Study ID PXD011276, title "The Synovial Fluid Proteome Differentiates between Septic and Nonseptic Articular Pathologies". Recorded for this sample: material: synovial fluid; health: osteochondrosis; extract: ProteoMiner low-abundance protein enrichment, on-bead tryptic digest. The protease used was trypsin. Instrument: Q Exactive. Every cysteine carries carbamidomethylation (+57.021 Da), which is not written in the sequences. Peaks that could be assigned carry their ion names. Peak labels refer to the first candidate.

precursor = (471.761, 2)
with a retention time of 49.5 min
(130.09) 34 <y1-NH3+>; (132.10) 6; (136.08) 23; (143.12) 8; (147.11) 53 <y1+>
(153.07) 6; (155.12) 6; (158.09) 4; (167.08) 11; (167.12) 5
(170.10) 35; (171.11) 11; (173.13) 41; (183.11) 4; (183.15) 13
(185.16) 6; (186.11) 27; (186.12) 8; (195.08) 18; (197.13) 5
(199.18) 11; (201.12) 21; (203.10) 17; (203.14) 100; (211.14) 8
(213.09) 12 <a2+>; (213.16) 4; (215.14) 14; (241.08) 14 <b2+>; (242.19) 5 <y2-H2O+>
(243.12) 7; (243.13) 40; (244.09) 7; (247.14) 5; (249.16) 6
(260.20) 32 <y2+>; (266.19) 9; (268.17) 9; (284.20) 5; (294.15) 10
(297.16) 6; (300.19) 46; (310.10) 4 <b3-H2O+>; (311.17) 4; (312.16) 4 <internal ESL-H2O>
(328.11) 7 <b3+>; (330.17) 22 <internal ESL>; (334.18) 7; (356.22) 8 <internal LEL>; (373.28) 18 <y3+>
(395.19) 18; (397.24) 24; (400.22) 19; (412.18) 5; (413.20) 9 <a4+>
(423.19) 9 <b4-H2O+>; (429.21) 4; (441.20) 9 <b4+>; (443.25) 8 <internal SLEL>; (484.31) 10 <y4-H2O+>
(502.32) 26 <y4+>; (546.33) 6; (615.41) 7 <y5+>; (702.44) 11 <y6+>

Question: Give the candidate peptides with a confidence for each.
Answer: [Gln->pyro-Glu]-QESLELIK
P(correct): 0.99

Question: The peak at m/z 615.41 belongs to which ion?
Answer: m/z 615.41 is assigned as y5+, that is, the last 5 residues (LELIK), charge 1+.

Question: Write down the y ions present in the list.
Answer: y1, y2, y3, y4, y5 and y6.

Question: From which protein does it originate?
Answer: Complement C3 (C3, A0A9L0RG95), residues 1116 to 1123.